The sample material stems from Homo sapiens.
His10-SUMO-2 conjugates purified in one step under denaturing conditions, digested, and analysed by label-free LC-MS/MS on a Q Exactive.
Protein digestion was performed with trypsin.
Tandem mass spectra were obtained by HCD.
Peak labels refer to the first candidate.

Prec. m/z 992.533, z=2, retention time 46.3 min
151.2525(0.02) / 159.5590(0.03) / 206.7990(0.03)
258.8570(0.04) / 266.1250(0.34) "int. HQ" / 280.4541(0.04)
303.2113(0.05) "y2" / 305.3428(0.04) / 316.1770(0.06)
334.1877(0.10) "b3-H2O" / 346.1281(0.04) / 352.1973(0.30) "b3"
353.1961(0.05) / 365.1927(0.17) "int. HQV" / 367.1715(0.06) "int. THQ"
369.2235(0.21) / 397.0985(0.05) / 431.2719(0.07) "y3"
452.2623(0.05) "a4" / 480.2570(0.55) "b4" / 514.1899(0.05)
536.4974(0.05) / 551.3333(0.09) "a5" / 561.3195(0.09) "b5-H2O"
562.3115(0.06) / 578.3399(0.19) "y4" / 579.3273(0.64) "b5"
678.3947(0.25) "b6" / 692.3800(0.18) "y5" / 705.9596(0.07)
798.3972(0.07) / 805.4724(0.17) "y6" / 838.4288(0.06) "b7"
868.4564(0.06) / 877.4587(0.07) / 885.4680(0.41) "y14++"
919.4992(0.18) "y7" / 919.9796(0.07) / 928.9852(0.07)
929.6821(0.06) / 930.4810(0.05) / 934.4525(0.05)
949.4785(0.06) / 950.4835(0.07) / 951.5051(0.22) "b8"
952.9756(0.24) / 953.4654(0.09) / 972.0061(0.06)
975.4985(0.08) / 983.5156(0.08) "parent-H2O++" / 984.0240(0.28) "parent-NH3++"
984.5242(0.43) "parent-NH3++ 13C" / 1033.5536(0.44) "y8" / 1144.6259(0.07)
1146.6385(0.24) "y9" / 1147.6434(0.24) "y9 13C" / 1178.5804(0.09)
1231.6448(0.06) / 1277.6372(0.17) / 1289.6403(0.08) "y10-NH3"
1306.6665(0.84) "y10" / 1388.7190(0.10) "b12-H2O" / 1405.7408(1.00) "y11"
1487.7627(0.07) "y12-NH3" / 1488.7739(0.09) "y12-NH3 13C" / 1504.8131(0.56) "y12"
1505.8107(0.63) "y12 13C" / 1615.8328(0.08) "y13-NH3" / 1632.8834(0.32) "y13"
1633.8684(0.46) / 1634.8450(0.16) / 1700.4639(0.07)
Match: LTHQVVC[Carbamidomethyl]INNINFQRK
Estimated confidence: confident
Molecular formula: C86H142N28O24S
Calculated monoisotopic mass: 1983.0472 Da
Intensity explained: 76%
From protein: Transcription initiation factor TFIID subunit 2 (TAF2, Q6P1X5)
Organism: Homo sapiens
Measured neutral mass: 1983.051 Da
Order not fixed by the main ion series: L1-T2, R15-K16